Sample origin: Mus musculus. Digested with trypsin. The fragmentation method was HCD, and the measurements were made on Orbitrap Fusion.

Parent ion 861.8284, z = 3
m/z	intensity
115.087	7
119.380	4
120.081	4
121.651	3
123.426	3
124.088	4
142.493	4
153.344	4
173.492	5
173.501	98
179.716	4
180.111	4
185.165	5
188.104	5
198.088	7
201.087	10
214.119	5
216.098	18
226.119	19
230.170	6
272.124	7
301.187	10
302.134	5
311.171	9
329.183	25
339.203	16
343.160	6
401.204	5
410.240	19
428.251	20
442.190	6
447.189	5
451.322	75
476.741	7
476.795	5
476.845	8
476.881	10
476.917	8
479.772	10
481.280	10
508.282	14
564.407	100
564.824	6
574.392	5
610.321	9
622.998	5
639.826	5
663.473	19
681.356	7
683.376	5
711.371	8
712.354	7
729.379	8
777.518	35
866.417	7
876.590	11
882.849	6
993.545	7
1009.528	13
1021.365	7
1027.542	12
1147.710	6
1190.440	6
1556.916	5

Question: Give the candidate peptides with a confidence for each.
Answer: {"NTLVTEAVQAPQLAAEAVNVIK[TMTpro]": "99%"}

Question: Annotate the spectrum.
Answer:
188.10  a2
198.09  b2-H2O
201.09  internal EA
214.12  internal VN
216.10  b2
226.12  internal PQ
272.12  internal AAE
301.19  a3
302.13  internal TEA
311.17  b3-H2O
329.18  b3
339.20  internal PQL
343.16  internal AAEA
401.20  internal VTEA
410.24  b4-H2O
428.25  b4
451.32  y1
481.28  internal PQLAA
564.41  y2
610.32  internal PQLAAE
663.47  y3
711.37  b7-H2O
712.35  b7-NH3
729.38  b7
777.52  y4
876.59  y5
1009.53  b10-H2O
1027.54  b10
1147.71  y8